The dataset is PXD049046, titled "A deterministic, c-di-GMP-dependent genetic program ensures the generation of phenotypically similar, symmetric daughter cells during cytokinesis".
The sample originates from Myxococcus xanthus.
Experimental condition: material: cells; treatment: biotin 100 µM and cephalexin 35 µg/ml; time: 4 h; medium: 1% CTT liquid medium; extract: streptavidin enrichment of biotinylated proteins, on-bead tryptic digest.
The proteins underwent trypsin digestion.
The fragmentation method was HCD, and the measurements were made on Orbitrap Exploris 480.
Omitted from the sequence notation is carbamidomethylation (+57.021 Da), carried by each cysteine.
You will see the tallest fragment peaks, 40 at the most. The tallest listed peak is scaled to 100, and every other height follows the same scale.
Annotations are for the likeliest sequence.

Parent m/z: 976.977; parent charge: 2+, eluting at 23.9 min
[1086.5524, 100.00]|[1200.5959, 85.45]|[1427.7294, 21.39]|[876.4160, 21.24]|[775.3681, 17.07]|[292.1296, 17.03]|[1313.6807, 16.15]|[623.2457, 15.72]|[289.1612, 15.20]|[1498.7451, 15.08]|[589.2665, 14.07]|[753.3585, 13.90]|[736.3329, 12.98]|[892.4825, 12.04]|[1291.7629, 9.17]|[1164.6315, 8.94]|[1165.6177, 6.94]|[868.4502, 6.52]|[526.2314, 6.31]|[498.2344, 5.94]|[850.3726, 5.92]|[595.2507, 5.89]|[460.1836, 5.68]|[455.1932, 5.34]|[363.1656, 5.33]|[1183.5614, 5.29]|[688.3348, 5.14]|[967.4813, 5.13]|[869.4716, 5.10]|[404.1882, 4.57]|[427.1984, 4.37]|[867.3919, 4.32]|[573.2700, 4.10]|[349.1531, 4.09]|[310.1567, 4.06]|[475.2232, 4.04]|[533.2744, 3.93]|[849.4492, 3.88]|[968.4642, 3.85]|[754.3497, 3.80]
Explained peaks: 289.1612 is y2, 404.1882 is y3, 475.2232 is y4, 589.2665 is y5, 688.3348 is y6, 775.3681 is y7, 876.4160 is y8, 1086.5524 is y10, 1200.5959 is y11, 1313.6807 is y12, 1427.7294 is y13, 1498.7451 is y14, 292.1296 is b3, 455.1932 is b4, 526.2314 is b5, 753.3585 is b7, 867.3919 is b8, 1183.5614 is y11-NH3, 623.2457 is b6-NH3, 736.3329 is b7-NH3, 850.3726 is b8-NH3, 427.1984 is a4, 498.2344 is a5, 968.4642 is precursor-NH3++, 349.1531 is int YAN
Putative IDs:
- GYAYANINPITSVNADNR | 0.99
Modified residues: none; Cleavages seen: 13 of 17; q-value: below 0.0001; Protein match: Outer membrane protein assembly factor BamA (BHS09_23415, A0AAE6G2E6); Position in protein: 377-394; Neutral mass: 1951.939 Da; Residues the ladder does not order: G1-A3, P9-I10, N17-R18